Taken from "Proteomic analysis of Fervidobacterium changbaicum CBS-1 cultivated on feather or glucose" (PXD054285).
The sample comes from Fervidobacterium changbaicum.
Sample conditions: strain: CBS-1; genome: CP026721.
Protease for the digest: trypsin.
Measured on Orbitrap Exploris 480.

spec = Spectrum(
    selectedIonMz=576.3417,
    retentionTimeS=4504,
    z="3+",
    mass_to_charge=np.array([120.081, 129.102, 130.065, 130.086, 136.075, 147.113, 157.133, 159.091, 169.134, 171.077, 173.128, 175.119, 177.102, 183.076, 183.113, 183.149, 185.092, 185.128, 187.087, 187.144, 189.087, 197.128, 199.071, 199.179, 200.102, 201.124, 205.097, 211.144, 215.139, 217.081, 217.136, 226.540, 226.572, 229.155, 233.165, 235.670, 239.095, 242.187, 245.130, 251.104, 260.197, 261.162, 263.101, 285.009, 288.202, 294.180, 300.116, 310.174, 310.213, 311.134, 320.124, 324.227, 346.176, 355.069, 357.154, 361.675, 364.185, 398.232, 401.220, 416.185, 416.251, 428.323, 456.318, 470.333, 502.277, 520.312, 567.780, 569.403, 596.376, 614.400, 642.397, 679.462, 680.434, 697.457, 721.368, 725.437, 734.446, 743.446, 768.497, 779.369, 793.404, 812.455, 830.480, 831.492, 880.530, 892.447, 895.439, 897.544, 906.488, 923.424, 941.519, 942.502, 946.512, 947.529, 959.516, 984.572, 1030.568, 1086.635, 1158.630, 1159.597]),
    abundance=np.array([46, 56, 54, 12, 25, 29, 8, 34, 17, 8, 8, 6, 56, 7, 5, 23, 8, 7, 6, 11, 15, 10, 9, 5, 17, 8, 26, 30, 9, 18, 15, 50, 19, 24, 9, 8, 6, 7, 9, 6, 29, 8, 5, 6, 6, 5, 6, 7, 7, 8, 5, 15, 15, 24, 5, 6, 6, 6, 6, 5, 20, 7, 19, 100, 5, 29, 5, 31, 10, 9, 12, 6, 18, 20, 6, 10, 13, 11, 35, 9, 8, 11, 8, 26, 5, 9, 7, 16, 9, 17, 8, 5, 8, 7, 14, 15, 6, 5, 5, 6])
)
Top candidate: KITIWTSEAQVPILK (confidence 99%)
Modified residues: none
Matched intensity: 38%
Bonds covered: 12 of 14
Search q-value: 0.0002
Protein match: Maltose ABC transporter substrate-binding protein (CBS1_02385, A0ABX5QQG3)
Residues: 23-37
Labelled peaks:
| m/z | ion |
|---|---|
| 470.333 | y4 |
| 129.102 | y1-H2O |
| 768.497 | y7 |
| 159.091 | imm(W) |
| 569.403 | y5 |
| 260.197 | y2 |
| 147.113 | y1 |
| 697.457 | y6 |
| 456.318 | b4 |
| 680.434 | y6-NH3 |
| 897.544 | y8 |
| 324.227 | int. PIL |
| 984.572 | y9 |
| 959.516 | b8 |
| 130.086 | y1-NH3 |
| 642.397 | b5 |
| 187.144 | y3^2 |
| 743.446 | b6 |
| 725.437 | b6-H2O |
| 614.400 | a5 |
| 235.670 | y4^2 |
| 941.519 | b8-H2O |
| 830.480 | b7 |
| 242.187 | b2 |
| 310.213 | int. VPI |
| 428.323 | a4 |
| 401.220 | int. TIW |
| 1030.568 | b9 |
| 942.502 | b8-NH3 |